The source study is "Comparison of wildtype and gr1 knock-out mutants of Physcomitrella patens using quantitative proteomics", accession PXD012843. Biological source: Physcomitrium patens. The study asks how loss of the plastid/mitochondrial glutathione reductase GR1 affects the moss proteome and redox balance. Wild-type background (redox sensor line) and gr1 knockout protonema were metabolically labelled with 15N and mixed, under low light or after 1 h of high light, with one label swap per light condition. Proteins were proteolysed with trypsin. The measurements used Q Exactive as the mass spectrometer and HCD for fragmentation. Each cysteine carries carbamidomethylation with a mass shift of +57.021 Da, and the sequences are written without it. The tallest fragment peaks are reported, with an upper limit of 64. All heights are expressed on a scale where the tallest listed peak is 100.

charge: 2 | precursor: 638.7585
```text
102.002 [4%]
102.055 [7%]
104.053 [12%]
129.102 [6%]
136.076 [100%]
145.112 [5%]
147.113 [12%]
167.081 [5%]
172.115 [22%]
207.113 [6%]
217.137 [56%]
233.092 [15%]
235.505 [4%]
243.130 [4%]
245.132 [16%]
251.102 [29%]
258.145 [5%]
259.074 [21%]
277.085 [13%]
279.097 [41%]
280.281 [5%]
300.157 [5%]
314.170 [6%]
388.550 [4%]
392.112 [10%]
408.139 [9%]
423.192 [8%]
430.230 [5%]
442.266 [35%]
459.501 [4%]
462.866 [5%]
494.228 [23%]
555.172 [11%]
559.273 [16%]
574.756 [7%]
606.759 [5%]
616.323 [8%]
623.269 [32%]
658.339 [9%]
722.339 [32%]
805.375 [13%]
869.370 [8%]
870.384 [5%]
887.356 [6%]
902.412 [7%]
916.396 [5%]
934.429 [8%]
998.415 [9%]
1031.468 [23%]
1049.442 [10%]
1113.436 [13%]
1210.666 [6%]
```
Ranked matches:
  YDEM[Oxidation]VEAM[Oxidation]EK (0.99)
PTMs: oxidation on M4 and oxidation on M8
Bond coverage: 8 of 9
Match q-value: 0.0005
Precursor neutral mass: 1275.502 Da
Ions assigned: {"y1": 147.113, "y3": 423.192, "y4": 494.228, "y5": 623.269, "y6": 722.339, "y7": 869.370, "y8": 998.415, "y9": 1113.436, "b2": 279.097, "b3": 408.139, "b4": 555.172, "y1-18": 129.102, "y2-18": 258.145, "y4-64": 430.230, "y5-64": 559.273, "y6-64": 658.339, "y7-64": 805.375, "y9-64": 1049.442, "a2": 251.102, "p-64(2+)": 606.759, "internal EM[Oxidation]-18": 259.074, "internal EM[Oxidation]": 277.085, "internal VEA": 300.157, "internal DEM[Oxidation]": 392.112, "immonium E": 102.055, "immonium M": 104.053, "immonium Y": 136.076}